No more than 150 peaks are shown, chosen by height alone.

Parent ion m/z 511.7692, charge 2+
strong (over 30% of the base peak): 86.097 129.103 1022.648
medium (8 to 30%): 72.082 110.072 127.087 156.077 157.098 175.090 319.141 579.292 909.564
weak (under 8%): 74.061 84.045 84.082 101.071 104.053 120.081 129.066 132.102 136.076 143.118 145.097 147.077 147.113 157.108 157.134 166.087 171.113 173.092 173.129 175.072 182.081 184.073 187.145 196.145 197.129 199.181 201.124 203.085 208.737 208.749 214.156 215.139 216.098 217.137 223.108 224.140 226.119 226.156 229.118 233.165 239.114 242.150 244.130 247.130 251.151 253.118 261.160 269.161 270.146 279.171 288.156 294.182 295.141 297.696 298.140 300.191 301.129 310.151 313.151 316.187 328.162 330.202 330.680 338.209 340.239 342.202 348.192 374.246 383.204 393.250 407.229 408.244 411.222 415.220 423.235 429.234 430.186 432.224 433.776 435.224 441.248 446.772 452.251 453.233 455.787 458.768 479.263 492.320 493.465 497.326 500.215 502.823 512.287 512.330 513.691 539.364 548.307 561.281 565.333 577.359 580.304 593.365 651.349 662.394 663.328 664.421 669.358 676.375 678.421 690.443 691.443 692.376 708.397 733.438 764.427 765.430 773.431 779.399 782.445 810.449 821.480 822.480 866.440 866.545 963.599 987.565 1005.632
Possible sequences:
  GVSSIFIYH (prob. 99%)
Modifications: none
Molecular formula: C49H71N11O13
Monoisotopic mass: 1021.5233 Da
Backbone bonds with an ion: 7 of 8
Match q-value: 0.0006
From protein: MHC class II transactivator (CIITA, P33076)
Protein's organism: Homo sapiens
Stretches of unproven order: G1-V2
What each peak is: imm(L/I) = 86.097, a2 = 129.103, y1 = 156.077, y2 = 319.141, imm(H) = 110.072, b2 = 157.098, y4 = 579.292, imm(V) = 72.082, imm(F) = 120.081, y7 = 866.440, imm(Y) = 136.076, y3 = 432.224, internal SSI-H2O = 270.146, y2-H2O = 301.129, y5 = 692.376, internal SSI = 288.156, internal SSIF = 435.224, b3 = 244.130, y6 = 779.399, internal SIF = 348.192, y4-H2O = 561.281, b4-H2O = 313.151, b3-H2O = 226.119, internal IFI = 374.246
Probable second peptide in the scan: AMLDTVVFK (2+, m/z 512.28): y1 = 147.113, b2 = 203.085, y2 = 294.182, y3 = 393.250, y4 = 492.320, y5 = 593.365, y6 = 708.397, y7 = 821.480

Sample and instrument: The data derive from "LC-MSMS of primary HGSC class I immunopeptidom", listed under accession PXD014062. The sample analysed here came from Homo sapiens. The sample: material: ovarian tumor tissue; clinical group: high-grade serous ovarian carcinoma; extract: MHC class I immunoprecipitated peptides (W6/32). No digest: the peptides were measured without adding a protease. Recorded on Q Exactive HF.